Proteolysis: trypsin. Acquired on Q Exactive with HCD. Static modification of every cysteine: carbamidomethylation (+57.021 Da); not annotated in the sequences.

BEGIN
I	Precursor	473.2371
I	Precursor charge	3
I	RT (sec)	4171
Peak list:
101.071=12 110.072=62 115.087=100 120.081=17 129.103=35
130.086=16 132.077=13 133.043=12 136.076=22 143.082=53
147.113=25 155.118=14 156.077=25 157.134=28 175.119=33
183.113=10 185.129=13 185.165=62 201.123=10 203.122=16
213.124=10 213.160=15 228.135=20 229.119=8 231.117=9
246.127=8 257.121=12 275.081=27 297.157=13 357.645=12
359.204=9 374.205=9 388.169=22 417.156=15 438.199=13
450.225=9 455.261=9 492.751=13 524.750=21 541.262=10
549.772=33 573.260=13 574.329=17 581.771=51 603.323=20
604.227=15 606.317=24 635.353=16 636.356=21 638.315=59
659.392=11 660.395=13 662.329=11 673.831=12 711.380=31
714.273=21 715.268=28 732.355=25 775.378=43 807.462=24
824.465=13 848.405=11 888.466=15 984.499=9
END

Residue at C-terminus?
K (lysine).

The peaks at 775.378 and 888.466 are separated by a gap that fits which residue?
The difference is 113.088, which corresponds to leucine or isoleucine (L/I), residue mass 113.084.

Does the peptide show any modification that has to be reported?
Reportable modification: yes; oxidation on M12.

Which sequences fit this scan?
AALNCIHSLSGM[Oxidation]K
Posterior probability: 0.99

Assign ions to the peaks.
immonium H = 110.072, a2 = 115.087, y1-H2O = 129.103, y1-NH3 = 130.086, immonium C(cam) = 133.043, b2 = 143.082, y1 = 147.113, y4-CH4SO = 374.205, y4 = 438.199, y9-CH4SO²⁺ = 492.751, y9²⁺ = 524.750, y10-CH4SO²⁺ = 549.772, y10-NH3²⁺ = 573.260, y10²⁺ = 581.771, y6 = 638.315, y12²⁺ = 673.831, y7-CH4SO = 711.380, y7 = 775.378, y8-CH4SO = 824.465, y8 = 888.466, y9-CH4SO = 984.499

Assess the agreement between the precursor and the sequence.
Computed m/z 473.2357, giving +2.9 ppm error.